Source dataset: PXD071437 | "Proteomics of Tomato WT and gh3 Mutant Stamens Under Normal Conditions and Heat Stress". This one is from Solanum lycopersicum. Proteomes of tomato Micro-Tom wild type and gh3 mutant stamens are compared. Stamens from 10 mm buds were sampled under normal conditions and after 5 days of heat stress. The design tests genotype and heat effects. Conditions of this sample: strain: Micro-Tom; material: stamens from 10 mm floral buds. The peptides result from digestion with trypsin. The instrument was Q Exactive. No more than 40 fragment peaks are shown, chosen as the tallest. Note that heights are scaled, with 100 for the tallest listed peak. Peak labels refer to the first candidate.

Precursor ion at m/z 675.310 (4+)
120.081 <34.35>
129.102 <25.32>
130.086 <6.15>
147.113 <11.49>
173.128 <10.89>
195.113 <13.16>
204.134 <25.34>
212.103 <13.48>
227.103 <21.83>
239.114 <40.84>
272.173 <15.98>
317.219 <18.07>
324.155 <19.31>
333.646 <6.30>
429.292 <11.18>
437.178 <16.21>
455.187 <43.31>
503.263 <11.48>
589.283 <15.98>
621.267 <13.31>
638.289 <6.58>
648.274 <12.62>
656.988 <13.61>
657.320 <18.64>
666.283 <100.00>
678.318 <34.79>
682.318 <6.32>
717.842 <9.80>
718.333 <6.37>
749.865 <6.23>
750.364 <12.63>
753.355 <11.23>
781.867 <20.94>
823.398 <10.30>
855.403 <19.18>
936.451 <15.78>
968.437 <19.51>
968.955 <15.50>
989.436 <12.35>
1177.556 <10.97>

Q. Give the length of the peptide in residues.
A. The peptide is 26 residues long.

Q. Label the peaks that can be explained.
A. y1 = 147.113, y2 = 204.134, y3 = 317.219, y9++ = 503.263, y11 = 1177.556, y11++ = 589.283, y13++ = 682.318, y14++ = 717.842, y15++ = 753.355, y16++ = 781.867, y17++ = 855.403, y19++ = 968.437, y20+++ = 678.318, b2 = 239.114, b4 = 455.187, b6 = 666.283, b6++ = 333.646, b9 = 989.436, y1-H2O = 129.102, y1-NH3 = 130.086, y12-NH3++ = 638.289, y16-CH4SO++ = 749.865, y17-CH4SO++ = 823.398, y19-CH4SO++ = 936.451, b4-H2O = 437.178, b6-H2O = 648.274, internal PP = 195.113, internal PN = 212.103, internal EP = 227.103, internal PPE = 324.155, imm. F = 120.081

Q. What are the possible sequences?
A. THSEPNPPEFGAAADGDGDRNM[+15.9949]VLGK
Estimated confidence: almost certain, 99%

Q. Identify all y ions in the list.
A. y1, y2, y3, y9, y11, y13, y14, y15, y16, y17, y19 and y20.

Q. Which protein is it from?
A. phosphoglucomutase (alpha-D-glucose-1,6-bisphosphate-dependent) (LOC101267885, A0A3Q7G087), residues 286 to 311.